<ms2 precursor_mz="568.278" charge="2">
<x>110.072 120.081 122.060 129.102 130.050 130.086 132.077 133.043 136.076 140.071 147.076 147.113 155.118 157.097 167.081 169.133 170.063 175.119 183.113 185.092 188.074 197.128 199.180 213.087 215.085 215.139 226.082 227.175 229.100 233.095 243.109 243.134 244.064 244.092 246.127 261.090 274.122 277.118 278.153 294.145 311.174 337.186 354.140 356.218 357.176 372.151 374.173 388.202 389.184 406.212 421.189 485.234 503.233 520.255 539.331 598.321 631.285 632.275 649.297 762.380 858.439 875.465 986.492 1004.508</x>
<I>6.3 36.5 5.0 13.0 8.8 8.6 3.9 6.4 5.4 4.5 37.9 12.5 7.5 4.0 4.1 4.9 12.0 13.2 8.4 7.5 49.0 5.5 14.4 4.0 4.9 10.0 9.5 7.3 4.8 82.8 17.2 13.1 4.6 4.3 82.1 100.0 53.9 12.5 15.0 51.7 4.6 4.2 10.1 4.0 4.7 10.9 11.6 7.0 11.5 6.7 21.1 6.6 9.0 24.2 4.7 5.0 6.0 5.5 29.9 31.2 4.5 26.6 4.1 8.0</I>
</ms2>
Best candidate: MELLENQMK [high, 99%]
Modifications: none | Formula: C47H82N12O16S2 | Calculated monoisotopic mass: 1134.5413 Da | Share of listed intensity explained: 45% | Cleavages seen: 8 of 8 | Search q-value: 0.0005 | Measured neutral mass: 1134.541 Da
Ion assignments: 129.102 (y1-H2O); 130.086 (y1-NH3); 147.113 (y1); 233.095 (a2); 261.090 (b2); 278.153 (y2); 354.140 (internal ENQ-H2O); 356.218 (internal ELL); 357.176 (internal LEN); 372.151 (internal ENQ); 374.173 (b3); 388.202 (y3-H2O); 389.184 (y3-NH3); 406.212 (y3); 485.234 (internal LENQ); 503.233 (y4-NH3); 520.255 (y4); 631.285 (y5-H2O); 632.275 (y5-NH3); 649.297 (y5); 762.380 (y6); 858.439 (y7-NH3); 875.465 (y7); 986.492 (y8-H2O); 1004.508 (y8)

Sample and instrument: Organisms in this study: Spodoptera frugiperda and Trichoplusia ni. The sample: strain: Sf21; material: cells; extract: tryptic peptides, high pH reversed-phase prefractionated; method: MaxQuant Andromeda peak list, HCD FTMS. The protein sample was treated with trypsin for digestion. Peaks come from MaxQuant's processed lists, in which most multiply charged fragments are given as 1+.